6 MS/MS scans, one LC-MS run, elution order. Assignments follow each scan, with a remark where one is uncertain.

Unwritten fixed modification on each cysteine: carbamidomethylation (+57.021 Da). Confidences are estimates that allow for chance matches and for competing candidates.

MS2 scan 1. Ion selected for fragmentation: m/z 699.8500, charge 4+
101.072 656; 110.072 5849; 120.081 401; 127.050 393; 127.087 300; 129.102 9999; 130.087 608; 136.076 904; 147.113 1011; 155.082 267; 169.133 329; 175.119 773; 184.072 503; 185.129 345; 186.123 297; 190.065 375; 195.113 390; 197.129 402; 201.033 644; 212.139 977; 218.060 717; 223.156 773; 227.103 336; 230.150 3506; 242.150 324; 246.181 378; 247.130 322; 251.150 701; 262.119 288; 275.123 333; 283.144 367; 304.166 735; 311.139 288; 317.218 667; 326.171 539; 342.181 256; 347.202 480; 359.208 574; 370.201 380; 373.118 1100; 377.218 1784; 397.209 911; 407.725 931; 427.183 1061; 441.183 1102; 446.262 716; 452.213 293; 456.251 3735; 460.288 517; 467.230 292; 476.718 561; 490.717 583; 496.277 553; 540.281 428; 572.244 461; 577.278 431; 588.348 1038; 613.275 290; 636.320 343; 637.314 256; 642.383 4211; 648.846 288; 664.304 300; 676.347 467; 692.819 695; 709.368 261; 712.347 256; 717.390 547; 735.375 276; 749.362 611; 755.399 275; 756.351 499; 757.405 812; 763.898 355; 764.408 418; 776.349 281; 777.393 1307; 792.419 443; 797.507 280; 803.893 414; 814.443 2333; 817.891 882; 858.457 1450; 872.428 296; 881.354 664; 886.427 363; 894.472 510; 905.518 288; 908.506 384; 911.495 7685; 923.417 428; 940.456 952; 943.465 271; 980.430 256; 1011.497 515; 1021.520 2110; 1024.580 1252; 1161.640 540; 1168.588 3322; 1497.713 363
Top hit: GCGPEKDHVYLQLHHLPPEQLATR selected as M+1 - 90%
Modified residues: only the fixed ones; Molecular formula: C123H191N37O36S; Cleavages seen: 15 of 23; Protein match: Succinate dehydrogenase [ubiquinone] flavoprotein subunit, mitochondrial (SDHA, P31040)
What each peak is:
* 101.072 = immonium Q
* 110.072 = immonium H
* 127.087 = internal GP-CO
* 136.076 = immonium Y
* 155.082 = internal GP
* 175.119 = y1
* 185.129 = internal LA
* 190.065 = a2
* 195.113 = internal PP
* 218.060 = b2
* 223.156 = internal LH-CO
* 227.103 = internal PE
* 242.150 = internal LQ
* 247.130 = internal HH-CO
* 251.150 = internal LH
* 275.123 = internal HH
* 347.202 = y3
* 407.725 = y7^2+
* 441.183 = b8^2+
* 452.213 = internal PPEQ
* 456.251 = y8^2+
* 460.288 = y4
* 490.717 = b9^2+
* 572.244 = b10^2+
* 588.348 = y5
* 692.819 = b12^2+
* 717.390 = y6
* 749.362 = b13^2+
* 814.443 = y7
* 817.891 = b14^2+
* 881.354 = b8
* 886.427 = b15^2+
* 894.472 = y8-NH3
* 908.506 = y15^2+
* 911.495 = y8
* 980.430 = b9
* 1024.580 = y9
* 1161.640 = y10
* 1497.713 = b13

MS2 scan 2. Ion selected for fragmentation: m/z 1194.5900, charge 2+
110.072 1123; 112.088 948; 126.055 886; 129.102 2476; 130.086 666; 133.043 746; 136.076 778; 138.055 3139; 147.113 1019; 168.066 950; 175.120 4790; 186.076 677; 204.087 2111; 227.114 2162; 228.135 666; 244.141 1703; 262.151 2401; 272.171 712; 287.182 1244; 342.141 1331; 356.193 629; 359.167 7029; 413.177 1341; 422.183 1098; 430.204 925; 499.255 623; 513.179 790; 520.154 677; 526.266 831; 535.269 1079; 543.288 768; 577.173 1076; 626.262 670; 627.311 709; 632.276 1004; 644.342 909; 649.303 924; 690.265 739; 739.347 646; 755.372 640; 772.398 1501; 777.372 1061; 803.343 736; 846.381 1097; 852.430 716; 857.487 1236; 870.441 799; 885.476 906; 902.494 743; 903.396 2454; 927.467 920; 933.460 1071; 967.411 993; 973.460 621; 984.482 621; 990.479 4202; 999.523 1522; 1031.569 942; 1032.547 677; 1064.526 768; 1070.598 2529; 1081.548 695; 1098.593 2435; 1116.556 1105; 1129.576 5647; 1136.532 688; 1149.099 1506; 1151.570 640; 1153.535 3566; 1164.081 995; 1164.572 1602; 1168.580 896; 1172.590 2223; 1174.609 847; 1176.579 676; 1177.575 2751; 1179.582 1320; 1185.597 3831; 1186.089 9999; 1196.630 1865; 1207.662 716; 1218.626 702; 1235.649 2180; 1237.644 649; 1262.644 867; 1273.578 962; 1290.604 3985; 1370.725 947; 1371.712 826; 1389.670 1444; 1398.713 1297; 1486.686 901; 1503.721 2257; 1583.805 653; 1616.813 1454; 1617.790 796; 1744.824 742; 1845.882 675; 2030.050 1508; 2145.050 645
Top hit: SRDALTQINVHYGGVQNLCSR - 90%
Modified residues: only the fixed ones; Molecular formula: C99H162N34O33S; Cleavages seen: 18 of 20; Protein match: Plasma membrane calcium-transporting ATPase 4 (ATP2B4, P23634)
What each peak is:
* 110.072 = immonium H
* 112.088 = immonium R-NH3
* 133.043 = immonium C(cam)
* 136.076 = immonium Y
* 175.120 = y1
* 227.114 = b2-NH3
* 228.135 = internal IN
* 244.141 = b2
* 262.151 = y2
* 342.141 = b3-NH3
* 356.193 = internal QIN
* 359.167 = b3
* 413.177 = b4-NH3
* 422.183 = y3
* 430.204 = b4
* 526.266 = b5-NH3
* 535.269 = y4
* 543.288 = b5
* 627.311 = b6-NH3
* 632.276 = y5-NH3
* 644.342 = b6
* 649.303 = y5
* 755.372 = b7-NH3
* 772.398 = b7
* 777.372 = y6
* 857.487 = a8
* 870.441 = b16^2+
* 885.476 = b8
* 927.467 = b17^2+
* 933.460 = y8
* 973.460 = y9-NH3
* 990.479 = y9
* 999.523 = b9
* 1064.526 = y19-NH3^2+
* 1070.598 = a10
* 1081.548 = b10-NH3
* 1098.593 = b10
* 1136.532 = y10-NH3
* 1153.535 = y10
* 1185.597 = precursor-H2O^2+
* 1186.089 = precursor-NH3^2+
* 1207.662 = a11
* 1218.626 = b11-NH3
* 1235.649 = b11
* 1273.578 = y11-NH3
* 1290.604 = y11
* 1370.725 = a12
* 1389.670 = y12
* 1398.713 = b12
* 1486.686 = y13-NH3
* 1503.721 = y13
* 1616.813 = y14
* 1845.882 = y16
* 2030.050 = y18
* 2145.050 = y19

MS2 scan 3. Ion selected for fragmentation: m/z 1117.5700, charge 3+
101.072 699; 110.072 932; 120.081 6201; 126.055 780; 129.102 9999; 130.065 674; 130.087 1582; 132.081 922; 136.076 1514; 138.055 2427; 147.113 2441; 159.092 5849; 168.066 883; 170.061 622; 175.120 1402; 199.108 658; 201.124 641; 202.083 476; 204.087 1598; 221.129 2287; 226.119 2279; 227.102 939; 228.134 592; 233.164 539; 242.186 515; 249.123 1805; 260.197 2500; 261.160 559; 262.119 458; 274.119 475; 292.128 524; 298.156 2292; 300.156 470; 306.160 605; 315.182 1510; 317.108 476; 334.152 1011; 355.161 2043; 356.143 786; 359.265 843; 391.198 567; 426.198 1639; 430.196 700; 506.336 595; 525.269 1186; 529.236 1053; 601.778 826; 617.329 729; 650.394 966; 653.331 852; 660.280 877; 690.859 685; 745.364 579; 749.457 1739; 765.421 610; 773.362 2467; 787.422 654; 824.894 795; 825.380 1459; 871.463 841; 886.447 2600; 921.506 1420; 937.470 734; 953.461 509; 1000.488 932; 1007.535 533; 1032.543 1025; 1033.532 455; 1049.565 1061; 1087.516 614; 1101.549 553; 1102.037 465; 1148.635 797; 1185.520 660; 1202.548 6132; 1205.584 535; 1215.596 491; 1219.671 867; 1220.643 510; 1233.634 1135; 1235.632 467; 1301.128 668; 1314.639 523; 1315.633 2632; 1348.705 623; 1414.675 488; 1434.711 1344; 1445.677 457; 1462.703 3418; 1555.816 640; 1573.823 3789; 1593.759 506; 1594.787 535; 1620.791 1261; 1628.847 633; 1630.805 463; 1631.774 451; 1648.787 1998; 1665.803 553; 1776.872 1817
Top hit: NREEMLLNSDIFWKPQEAVQGDVGSFVLK selected as M+1 - 90%
Modified residues: none; Molecular formula: C150H233N39O46S; Cleavages seen: 23 of 28; Protein match: 2-hydroxyacyl-CoA lyase 2 (ILVBL, A1L0T0)
What each peak is:
* 101.072 = immonium Q
* 120.081 = immonium F
* 129.102 = y1-H2O
* 130.087 = y1-NH3
* 147.113 = y1
* 159.092 = immonium W
* 202.083 = internal NS
* 226.119 = internal PQ
* 228.134 = internal LN
* 233.164 = internal IF-CO
* 242.186 = y2-H2O
* 260.197 = y2
* 261.160 = internal IF
* 274.119 = internal GSF-H2O
* 292.128 = internal GSF
* 300.156 = internal EAV
* 315.182 = internal WK
* 317.108 = internal NSD
* 355.161 = internal PQE
* 359.265 = y3
* 391.198 = internal VGSF
* 426.198 = internal PQEA
* 430.196 = internal LNSD
* 506.336 = y4
* 525.269 = internal PQEAV
* 529.236 = b4
* 601.778 = b10^2+
* 650.394 = y6
* 653.331 = internal PQEAVQ
* 660.280 = b5
* 745.364 = a6
* 749.457 = y7
* 773.362 = b6
* 787.422 = y15^2+
* 824.894 = b13^2+
* 886.447 = b7
* 921.506 = y9
* 937.470 = b15^2+
* 1000.488 = b8
* 1032.543 = y10-NH3
* 1049.565 = y10
* 1087.516 = b9
* 1148.635 = y11
* 1185.520 = b10-NH3
* 1202.548 = b10
* 1219.671 = y12
* 1301.128 = b22^2+
* 1315.633 = b11
* 1348.705 = y13
* 1434.711 = a12
* 1445.677 = b12-NH3
* 1462.703 = b12
* 1555.816 = y15-H2O
* 1573.823 = y15
* 1620.791 = a13
* 1648.787 = b13
* 1776.872 = b14

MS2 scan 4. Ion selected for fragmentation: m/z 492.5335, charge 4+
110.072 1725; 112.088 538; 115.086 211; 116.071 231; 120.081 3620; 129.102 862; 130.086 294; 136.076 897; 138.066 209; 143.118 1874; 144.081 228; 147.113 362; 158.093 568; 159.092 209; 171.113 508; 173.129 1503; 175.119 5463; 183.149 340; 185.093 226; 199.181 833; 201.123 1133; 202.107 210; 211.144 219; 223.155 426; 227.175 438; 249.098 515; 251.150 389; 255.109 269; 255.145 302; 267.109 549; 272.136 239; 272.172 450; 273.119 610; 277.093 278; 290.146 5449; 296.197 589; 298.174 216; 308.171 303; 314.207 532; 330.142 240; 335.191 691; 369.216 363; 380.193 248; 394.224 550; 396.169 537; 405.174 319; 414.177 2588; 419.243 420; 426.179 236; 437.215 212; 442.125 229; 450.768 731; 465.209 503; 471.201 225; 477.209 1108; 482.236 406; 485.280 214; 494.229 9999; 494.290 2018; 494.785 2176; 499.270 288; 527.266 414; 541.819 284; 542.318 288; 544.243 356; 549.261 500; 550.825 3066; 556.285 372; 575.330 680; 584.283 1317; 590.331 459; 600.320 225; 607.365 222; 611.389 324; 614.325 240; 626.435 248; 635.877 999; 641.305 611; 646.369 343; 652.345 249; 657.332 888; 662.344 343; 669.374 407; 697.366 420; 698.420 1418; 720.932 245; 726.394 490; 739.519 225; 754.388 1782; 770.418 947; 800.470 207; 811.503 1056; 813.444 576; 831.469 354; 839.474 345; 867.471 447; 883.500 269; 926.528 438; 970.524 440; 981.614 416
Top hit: FEHIGIGLLSLLLRDDR - 99%
Modified residues: none; Molecular formula: C89H147N25O25; Cleavages seen: 11 of 16; Protein match: Proteasome activator complex subunit 4 (PSME4, Q14997)
What each peak is:
* 110.072 = immonium H
* 112.088 = immonium R-NH3
* 120.081 = immonium F
* 143.118 = internal IG-CO
* 158.093 = y1-NH3
* 171.113 = internal IG
* 173.129 = internal LS-CO
* 175.119 = y1
* 199.181 = internal LL-CO
* 201.123 = internal LS
* 223.155 = internal HI-CO
* 227.175 = internal LL
* 249.098 = internal EH-H2O
* 251.150 = internal HI
* 267.109 = internal EH
* 272.136 = y2-H2O
* 273.119 = y2-NH3
* 290.146 = y2
* 296.197 = internal LLS-H2O
* 308.171 = internal HIG
* 314.207 = internal LLS
* 380.193 = internal EHI
* 394.224 = y6^2+
* 396.169 = b3-H2O
* 405.174 = y3
* 414.177 = b3
* 437.215 = internal EHIG
* 450.768 = y7^2+
* 485.280 = y8-H2O^2+
* 499.270 = a4
* 527.266 = b4
* 541.819 = y9-H2O^2+
* 542.318 = y9-H2O^2+ M+1
* 544.243 = y4-NH3
* 550.825 = y9^2+
* 556.285 = a5
* 584.283 = b5
* 607.365 = y10^2+
* 635.877 = y11^2+
* 657.332 = y5-NH3
* 669.374 = a6
* 697.366 = b6
* 720.932 = y13^2+
* 726.394 = a7
* 754.388 = b7
* 770.418 = y6-NH3
* 839.474 = a8
* 867.471 = b8
* 883.500 = y7-NH3
* 970.524 = y8-NH3

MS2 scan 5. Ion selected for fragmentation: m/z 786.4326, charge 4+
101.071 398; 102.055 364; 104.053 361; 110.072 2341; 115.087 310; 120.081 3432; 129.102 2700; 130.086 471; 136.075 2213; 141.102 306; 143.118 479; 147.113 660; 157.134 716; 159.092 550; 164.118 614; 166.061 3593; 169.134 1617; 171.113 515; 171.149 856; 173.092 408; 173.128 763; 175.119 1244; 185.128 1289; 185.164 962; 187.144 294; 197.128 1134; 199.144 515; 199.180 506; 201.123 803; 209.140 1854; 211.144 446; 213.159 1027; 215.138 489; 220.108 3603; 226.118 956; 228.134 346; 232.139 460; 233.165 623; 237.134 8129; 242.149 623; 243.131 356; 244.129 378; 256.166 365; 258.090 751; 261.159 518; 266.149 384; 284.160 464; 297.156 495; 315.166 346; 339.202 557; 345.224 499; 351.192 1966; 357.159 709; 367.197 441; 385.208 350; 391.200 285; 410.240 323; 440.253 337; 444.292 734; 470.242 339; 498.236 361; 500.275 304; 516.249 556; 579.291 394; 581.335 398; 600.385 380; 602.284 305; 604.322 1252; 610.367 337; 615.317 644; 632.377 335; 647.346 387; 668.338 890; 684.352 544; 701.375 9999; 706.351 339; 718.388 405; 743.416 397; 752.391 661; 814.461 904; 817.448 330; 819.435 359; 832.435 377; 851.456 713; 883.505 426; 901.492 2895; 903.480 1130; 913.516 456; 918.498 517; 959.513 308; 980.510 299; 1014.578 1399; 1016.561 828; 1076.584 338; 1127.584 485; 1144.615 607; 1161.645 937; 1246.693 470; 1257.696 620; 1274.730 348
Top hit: VHPVSTMVKGLYGIKEELFLSIPCVLGR - 99%
Modified residues: only the fixed ones; Molecular formula: C144H236N36O38S2; Cleavages seen: 12 of 27; Protein match: L-lactate dehydrogenase C chain (LDHC, P07864)
What each peak is:
* 102.055 = immonium E
* 104.053 = immonium M
* 110.072 = immonium H
* 120.081 = immonium F
* 136.075 = immonium Y
* 143.118 = internal GL-CO
* 169.134 = internal PV-CO
* 171.113 = internal GL
* 173.128 = internal LS-CO
* 175.119 = y1
* 185.164 = internal VL-CO
* 197.128 = internal PV
* 201.123 = internal LS
* 209.140 = a2
* 211.144 = internal IP
* 213.159 = internal VL
* 232.139 = y2
* 233.165 = internal LF-CO
* 237.134 = b2
* 258.090 = internal PC
* 261.159 = internal LF
* 266.149 = internal PVS-H2O
* 284.160 = internal PVS
* 345.224 = y3
* 351.192 = y6^2+
* 357.159 = internal PCV
* 385.208 = internal PVST
* 391.200 = internal GLYG
* 444.292 = y4
* 470.242 = internal IPCV
* 500.275 = internal IKEE
* 516.249 = internal PVSTM
* 604.322 = y5
* 615.317 = internal PVSTMV
* 684.352 = y6-NH3
* 701.375 = y6
* 814.461 = y7
* 901.492 = y8
* 1014.578 = y9
* 1144.615 = y10-NH3
* 1161.645 = y10
* 1257.696 = y11-NH3
* 1274.730 = y11

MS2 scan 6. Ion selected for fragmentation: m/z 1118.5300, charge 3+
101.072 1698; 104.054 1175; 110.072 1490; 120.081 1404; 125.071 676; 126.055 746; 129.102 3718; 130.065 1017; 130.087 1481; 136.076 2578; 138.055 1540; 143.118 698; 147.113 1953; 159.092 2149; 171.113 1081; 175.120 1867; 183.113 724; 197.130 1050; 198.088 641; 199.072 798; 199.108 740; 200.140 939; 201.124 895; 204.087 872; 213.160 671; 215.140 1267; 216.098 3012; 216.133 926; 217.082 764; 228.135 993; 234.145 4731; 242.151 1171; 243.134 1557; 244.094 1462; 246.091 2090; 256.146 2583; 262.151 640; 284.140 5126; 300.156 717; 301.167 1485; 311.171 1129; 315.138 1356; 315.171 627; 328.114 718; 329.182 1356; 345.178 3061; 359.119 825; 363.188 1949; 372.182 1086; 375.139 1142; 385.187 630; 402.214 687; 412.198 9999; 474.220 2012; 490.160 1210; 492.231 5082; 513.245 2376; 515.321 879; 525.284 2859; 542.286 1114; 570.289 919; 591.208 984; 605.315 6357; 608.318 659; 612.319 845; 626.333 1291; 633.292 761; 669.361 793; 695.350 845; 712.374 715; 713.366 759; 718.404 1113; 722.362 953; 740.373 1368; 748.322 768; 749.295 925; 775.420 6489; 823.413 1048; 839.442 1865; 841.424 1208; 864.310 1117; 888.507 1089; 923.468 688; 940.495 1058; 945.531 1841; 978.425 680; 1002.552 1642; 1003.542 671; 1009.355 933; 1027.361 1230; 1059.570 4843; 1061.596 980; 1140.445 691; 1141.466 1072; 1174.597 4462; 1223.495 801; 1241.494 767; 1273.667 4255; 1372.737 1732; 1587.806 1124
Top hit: MNEDTGTDYITPWQ(+0.98)LSQVVDGGGIGIIEESK - 75% / MNEDTGTDYITPWQLSQVVDGGGIGIIEESK selected as M+1 - 15% / MNEDTGTDYITPWQLSQ(+0.98)VVDGGGIGIIEESK - 10%
Protein match: Prostaglandin reductase 2 (PTGR2, Q8N8N7)
What each peak is (first sequence):
* 101.072 = immonium Q
* 104.054 = immonium M
* 129.102 = y1-H2O
* 130.087 = y1-NH3
* 136.076 = immonium Y
* 143.118 = internal GI-CO
* 147.113 = y1
* 159.092 = immonium W
* 171.113 = internal GI
* 183.113 = internal LS-H2O
* 197.130 = internal IT-H2O
* 198.088 = internal SQ-H2O
* 199.072 = internal DT-H2O
* 199.108 = internal TP
* 200.140 = internal QV-CO
* 201.124 = internal LS
* 215.140 = internal IT
* 216.098 = internal SQ
* 216.133 = y2-H2O
* 217.082 = internal DT
* 228.135 = internal QV
* 234.145 = y2
* 243.134 = internal Q(+0.98)L
* 244.094 = internal NE
* 246.091 = b2
* 256.146 = internal PW-CO
* 284.140 = internal PW
* 311.171 = internal LSQ-H2O
* 329.182 = internal LSQ
* 345.178 = y3-H2O
* 359.119 = internal NED
* 363.188 = y3
* 385.187 = internal TPW
* 474.220 = y4-H2O
* 490.160 = b4
* 492.231 = y4
* 591.208 = b5
* 605.315 = y5
* 718.404 = y6
* 775.420 = y7
* 864.310 = b8
* 888.507 = y8
* 945.531 = y9
* 1002.552 = y10
* 1009.355 = b9-H2O
* 1027.361 = b9
* 1059.570 = y11
* 1140.445 = b10
* 1174.597 = y12
* 1223.495 = b11-H2O
* 1241.494 = b11
* 1273.667 = y13
* 1372.737 = y14

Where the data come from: Sample source (organism): Homo sapiens. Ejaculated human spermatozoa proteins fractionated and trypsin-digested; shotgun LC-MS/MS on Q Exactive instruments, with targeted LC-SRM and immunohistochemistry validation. The sample: material: ejaculated spermatozoa. For digestion, trypsin was used. Ions fragmented via HCD.